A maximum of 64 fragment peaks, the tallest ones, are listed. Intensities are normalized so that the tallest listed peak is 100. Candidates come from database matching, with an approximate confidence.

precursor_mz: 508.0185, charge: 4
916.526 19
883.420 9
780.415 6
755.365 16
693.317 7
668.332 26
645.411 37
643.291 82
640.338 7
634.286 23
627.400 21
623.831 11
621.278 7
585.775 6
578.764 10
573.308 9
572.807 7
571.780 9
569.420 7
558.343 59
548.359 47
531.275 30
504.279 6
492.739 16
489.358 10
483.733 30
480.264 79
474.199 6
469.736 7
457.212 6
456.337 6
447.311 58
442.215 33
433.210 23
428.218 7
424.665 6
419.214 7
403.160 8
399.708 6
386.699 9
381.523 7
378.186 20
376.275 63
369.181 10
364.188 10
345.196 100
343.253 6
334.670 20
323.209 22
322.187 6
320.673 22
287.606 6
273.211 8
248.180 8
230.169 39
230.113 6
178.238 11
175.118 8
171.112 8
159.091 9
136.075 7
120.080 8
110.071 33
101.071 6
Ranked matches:
1) (tmt)-WDHSQTWDVPTAK(tmt) 98%
Monoisotopic mass: 2028.0471 Da | Intensity explained: 57% | Backbone bonds with an ion: 11 of 12 | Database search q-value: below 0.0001 | Protein: Fatty acid synthase (FASN, A0ABI7YDG3) | Position in protein: 989-1001 | Species: Felis catus | Measured neutral mass: 2028.045 Da | Order taken from the database: W1-D2
Fragment matches: 643.291 b8++, 376.275 y1, 447.311 y2, 548.359 y3, 230.169 cleaved tag, 645.411 y4, 110.071 H immonium, 442.215 b5++, 531.275 b2, 483.733 b6-H2O++, 668.332 b3, 433.210 b5-H2O++, 634.286 b8-H2O++, 323.209 y4++, 627.400 y4-H2O, 378.186 b4++, 334.670 b3++, 755.365 b4, 492.739 b6++, 369.181 b4-H2O++, 883.420 b5, 159.091 W immonium, 403.160 internal TWD, 640.338 a3, 101.071 Q immonium, 585.775 b7++, 230.113 internal QT

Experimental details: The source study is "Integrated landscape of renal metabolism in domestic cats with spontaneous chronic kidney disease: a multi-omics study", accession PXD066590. The biological material was derived from Felis catus. Experimental condition: material: kidney cortex. Cleaved with trypsin. Instrument for these spectra: Orbitrap Fusion Lumos.